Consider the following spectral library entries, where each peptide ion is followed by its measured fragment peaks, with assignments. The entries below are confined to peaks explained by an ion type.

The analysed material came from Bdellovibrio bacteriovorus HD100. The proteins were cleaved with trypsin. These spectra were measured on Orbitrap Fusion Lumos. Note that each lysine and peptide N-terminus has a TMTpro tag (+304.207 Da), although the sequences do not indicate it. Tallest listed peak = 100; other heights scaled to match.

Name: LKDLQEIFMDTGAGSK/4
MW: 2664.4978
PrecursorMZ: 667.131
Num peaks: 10
305.2137 12 cleaved tag
451.3195 100 y1
483.3156 29 b3++
538.3500 19 y2
539.8567 42 b4++
595.3727 53 y3
603.8855 43 b5++
723.4306 21 y5
724.9508 82 b7++
921.5112 13 b10++
Confidence: almost certain, 99%

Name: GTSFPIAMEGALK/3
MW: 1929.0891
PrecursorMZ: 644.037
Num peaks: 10
120.0806 62 imm. F
305.2144 16 cleaved tag
451.3195 61 y1
564.4033 27 y2
635.4414 12 y3
692.4625 29 y4
697.3830 100 b4
821.5024 6 y5
907.5188 19 b6
978.5560 23 b7
Confidence: almost certain, 99%

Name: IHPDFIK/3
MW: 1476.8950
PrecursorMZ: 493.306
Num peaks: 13
278.1820 14 b2++
305.2137 27 cleaved tag
360.1552 27 PDF internal
384.2218 65 b4++
390.3030 30 a1
418.2982 90 b1
451.3196 100 y1
527.3627 28 a2
555.3571 60 b2
564.4032 64 y2
711.4711 30 y3
767.4357 7 b4
923.5527 11 y5
Confidence: highly likely, 85%
Could also be: IHPDFLK | less likely, 10%

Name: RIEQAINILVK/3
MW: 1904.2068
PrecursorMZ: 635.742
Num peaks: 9
305.2152 26 cleaved tag
451.3188 100 y1
508.3109 17 b6++
550.3874 19 y2
565.3344 86 b7++
621.8772 36 b8++
663.4721 22 y3
678.4197 29 b9++
1129.6588 19 b7
Confidence: highly likely, 95%